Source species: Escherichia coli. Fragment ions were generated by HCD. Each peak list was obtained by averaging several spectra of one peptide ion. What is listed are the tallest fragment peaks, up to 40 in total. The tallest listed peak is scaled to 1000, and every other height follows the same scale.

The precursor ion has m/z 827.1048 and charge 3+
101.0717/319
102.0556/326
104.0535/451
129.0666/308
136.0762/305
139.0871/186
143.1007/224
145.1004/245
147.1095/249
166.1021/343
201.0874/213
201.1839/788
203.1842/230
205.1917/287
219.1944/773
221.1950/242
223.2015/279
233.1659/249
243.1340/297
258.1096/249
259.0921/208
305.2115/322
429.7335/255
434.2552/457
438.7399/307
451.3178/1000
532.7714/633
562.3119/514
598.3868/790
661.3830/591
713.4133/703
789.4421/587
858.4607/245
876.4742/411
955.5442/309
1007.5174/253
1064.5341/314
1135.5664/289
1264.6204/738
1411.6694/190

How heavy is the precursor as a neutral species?
The m/z less the proton mass (1.00728), all multiplied by 3, is 2478.293 Da.

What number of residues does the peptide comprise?
Peptide length = 16 residues.

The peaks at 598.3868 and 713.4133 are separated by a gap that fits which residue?
It works out to 115.0265, which fits aspartate (D) (residue mass 115.0269).

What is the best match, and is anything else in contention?
[iTRAQ8plex]-EQVQSMGAEFLELDFK[iTRAQ8plex] [0.99]

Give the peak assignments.
451.32 y1 | 598.39 y2 | 713.41 y3 | 955.54 y5 | 434.26 b1 | 562.31 b2 | 661.38 b3 | 789.44 b4 | 876.47 b5 | 1007.52 b6 | 1064.53 b7 | 1135.57 b8 | 1264.62 b9 | 1411.67 b10 | 858.46 b5-H2O | 129.07 GA internal | 201.09 AE internal | 243.13 LE internal | 258.11 GAE internal | 101.07 imm. Q | 102.06 imm. E | 104.05 imm. M | 305.21 whole tag

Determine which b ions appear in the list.
b1, b2, b3, b4, b5, b6, b7, b8, b9 and b10.

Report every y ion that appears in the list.
y1, y2, y3 and y5.

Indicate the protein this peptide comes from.
NAD(P) transhydrogenase subunit alpha (pntA, P07001), residues 202 to 217.